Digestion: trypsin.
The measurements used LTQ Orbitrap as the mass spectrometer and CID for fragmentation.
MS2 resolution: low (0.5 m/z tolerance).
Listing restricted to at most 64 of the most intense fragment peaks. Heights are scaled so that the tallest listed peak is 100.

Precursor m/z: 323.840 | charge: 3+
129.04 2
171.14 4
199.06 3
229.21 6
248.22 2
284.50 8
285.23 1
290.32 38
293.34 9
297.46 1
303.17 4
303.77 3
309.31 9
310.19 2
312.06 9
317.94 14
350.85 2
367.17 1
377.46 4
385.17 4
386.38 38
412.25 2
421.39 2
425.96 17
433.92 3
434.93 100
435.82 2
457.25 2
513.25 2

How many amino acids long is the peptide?
Residues: 8.

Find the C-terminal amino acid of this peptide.
Lysine [K].

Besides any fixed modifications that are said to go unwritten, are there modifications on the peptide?
No modifications to list.

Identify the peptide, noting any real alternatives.
TPADKFYK
Reliability: 99%

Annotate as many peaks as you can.
457.25 y3; 229.21 y3(2+); 293.34 y4(2+); 350.85 y5(2+); 386.38 y6(2+); 434.93 y7(2+); 290.32 y7(3+); 199.06 b2; 385.17 b4; 513.25 b5; 425.96 y7-18(2+); 171.14 a2; 317.94 p-18(3+)